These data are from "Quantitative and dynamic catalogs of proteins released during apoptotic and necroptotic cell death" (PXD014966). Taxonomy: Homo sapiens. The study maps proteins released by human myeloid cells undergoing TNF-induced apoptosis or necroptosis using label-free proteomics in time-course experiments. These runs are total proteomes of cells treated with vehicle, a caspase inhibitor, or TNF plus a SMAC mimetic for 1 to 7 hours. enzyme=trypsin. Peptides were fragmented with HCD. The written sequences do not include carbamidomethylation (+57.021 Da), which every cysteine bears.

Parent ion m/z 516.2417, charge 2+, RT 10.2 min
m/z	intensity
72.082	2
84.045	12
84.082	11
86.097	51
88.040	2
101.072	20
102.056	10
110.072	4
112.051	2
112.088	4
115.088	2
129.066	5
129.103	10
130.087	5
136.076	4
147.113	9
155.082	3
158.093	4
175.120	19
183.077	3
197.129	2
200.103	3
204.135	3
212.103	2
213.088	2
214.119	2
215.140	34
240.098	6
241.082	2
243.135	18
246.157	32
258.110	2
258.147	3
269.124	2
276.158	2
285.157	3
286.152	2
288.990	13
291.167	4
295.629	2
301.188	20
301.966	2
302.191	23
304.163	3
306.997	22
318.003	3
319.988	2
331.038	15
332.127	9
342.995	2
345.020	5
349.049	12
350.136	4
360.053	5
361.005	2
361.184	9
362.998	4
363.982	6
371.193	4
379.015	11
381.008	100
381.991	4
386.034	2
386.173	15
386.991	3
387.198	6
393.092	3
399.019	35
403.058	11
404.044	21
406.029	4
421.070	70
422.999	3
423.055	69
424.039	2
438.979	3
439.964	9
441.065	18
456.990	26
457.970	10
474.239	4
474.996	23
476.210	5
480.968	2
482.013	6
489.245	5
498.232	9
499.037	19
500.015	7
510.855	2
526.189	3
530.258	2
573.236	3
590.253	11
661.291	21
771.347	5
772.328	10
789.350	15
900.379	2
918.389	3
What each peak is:
y1 +R: 175.120
y2 +A: 246.157
y3 +D: 361.184
y4 +D: 476.210
y5 +N: 590.253
y5++: 295.629
y6 +A: 661.291
y7 +Q: 789.350
y8 +E: 918.389
b2 +LE: 243.135
b3 +Q: 371.193
y1-NH3: 158.093
y7-H2O: 771.347
y7-NH3: 772.328
y7-H2O++: 386.173
y8-H2O: 900.379
a2: 215.140
E-H2O immonium: 84.045
L/I immonium: 86.097
D immonium: 88.040
Q immonium: 101.072
E immonium: 102.056
R-NH3 immonium: 112.088
First choice: LEQANDDAR (99%)
Mods: none | Calculated mass: 1030.4680 Da | Precursor error: +0.9 ppm | Protein: Trafficking protein particle complex subunit 5 (TRAPPC5, Q8IUR0) | Neutral mass: 1030.469 Da | Stretches of unproven order: none